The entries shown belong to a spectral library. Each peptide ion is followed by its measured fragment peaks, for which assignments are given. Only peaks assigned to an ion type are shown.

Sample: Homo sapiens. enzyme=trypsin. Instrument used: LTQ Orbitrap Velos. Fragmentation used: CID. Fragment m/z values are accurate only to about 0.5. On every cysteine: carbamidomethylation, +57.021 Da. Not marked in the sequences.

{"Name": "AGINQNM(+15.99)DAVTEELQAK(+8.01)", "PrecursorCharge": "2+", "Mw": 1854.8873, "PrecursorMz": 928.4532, "mzs": [354.28, 467.27, 484.30, 596.26, 597.25, 725.45, 726.44, 728.38, 808.25, 826.45, 827.41, 860.29, 861.32, 996.57, 997.57, 1013.32, 1014.49, 1030.33, 1031.51, 1094.54, 1111.54, 1112.51, 1131.53, 1258.56, 1259.59, 1372.63, 1373.58, 1484.69, 1500.60, 1502.75, 1630.71], "intensities": [49, 146, 39, 117, 51, 208, 72, 70, 183, 999, 314, 82, 44, 309, 149, 86, 53, 110, 90, 50, 275, 122, 47, 178, 70, 253, 223, 43, 57, 39, 55], "assignment": ["y3", "y4", "b5", "y5", "y5 13C", "y6", "y6 13C", "b7-17", "y14(2+) or y7-18", "y7", "y7 13C", "b8", "b8 13C", "y9", "y9 13C", "b10-17", "b10-17 13C", "b10", "b10 13C", "y10-17", "y10", "y10 13C", "b11", "y11", "y11 13C", "y12", "y12 13C", "b14-18", "y13", "b14", "b15"]}
Probability: 0.99

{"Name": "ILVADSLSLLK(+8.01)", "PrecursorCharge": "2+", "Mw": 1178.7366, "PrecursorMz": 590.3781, "mzs": [199.10, 227.15, 468.32, 512.24, 668.38, 783.44, 784.43, 854.43, 855.45, 936.55, 953.48, 954.43, 1025.59, 1066.63], "intensities": [169, 218, 117, 999, 96, 338, 95, 514, 151, 44, 993, 471, 48, 54], "assignment": ["a2", "b2", "y4", "b5", "y6", "y7", "y7 13C", "y8", "y8 13C", "y9-17", "y9", "y9 13C", "b10", "y10"]}
Probability: 0.99

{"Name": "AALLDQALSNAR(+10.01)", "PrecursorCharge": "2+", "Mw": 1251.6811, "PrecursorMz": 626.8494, "mzs": [256.21, 341.32, 369.31, 370.27, 440.23, 457.24, 458.24, 484.29, 553.35, 570.28, 571.30, 591.30, 641.38, 642.34, 665.32, 666.34, 683.33, 684.39, 751.50, 752.40, 769.42, 770.39, 778.45, 796.40, 797.47, 865.41, 884.40, 885.39, 997.49, 1068.49], "intensities": [205, 86, 133, 198, 48, 999, 135, 86, 75, 741, 139, 66, 550, 135, 83, 87, 288, 104, 57, 114, 397, 131, 86, 327, 198, 60, 904, 234, 261, 50], "assignment": ["y2 or b3", "a4", "b4", "y3", "y4-17", "y4", "y4 13C", "b5", "y5-17", "y5", "y5 13C", "y11(2+)", "y6", "y6 13C", "b7-18", "b7-17", "b7", "b7 13C", "y7-18", "y7-17", "y7", "y7 13C", "b8-18", "b8", "b8 13C", "b9-18", "y8", "y8 13C", "y9 or b10", "b11"]}
Probability: 0.99